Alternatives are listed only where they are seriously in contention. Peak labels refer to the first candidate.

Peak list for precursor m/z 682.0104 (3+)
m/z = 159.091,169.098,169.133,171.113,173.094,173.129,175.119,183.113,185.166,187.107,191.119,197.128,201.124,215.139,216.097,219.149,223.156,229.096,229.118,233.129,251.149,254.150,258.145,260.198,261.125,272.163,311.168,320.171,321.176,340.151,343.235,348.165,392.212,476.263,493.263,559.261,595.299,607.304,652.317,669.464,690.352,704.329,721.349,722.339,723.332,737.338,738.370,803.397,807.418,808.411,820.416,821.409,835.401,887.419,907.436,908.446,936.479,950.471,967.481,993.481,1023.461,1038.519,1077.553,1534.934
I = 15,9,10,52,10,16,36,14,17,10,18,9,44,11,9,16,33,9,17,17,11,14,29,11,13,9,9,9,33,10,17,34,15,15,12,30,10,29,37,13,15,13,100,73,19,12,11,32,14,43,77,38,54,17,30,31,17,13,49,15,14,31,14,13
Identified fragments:
m/z 171.113: b2
m/z 258.145: b3
m/z 321.176: y3
m/z 392.212: y4
m/z 493.263: y5
m/z 607.304: y6
m/z 704.329: y7-NH3
m/z 721.349: y7
m/z 803.397: y8-NH3
m/z 820.416: b8
m/z 907.436: b9
m/z 908.446: b9 M+1
m/z 950.471: y9-NH3
m/z 967.481: y9
m/z 1038.519: y10
m/z 1077.553: b11
Rank 1: AVSIM[Oxidation]KACSVAFVNNTASSK
Certainty: 99%
Elemental formula: C86H146N24O29S2; Precursor mass error: -1.7 ppm; Matched intensity: 38%; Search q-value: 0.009; Precursor neutral mass: 2043.009 Da; Residues the ladder does not order: A1-V2, I4-C8, F12-V13, S18-K20

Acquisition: Proteins were cut into peptides with trypsin. Which instrument? Q Exactive.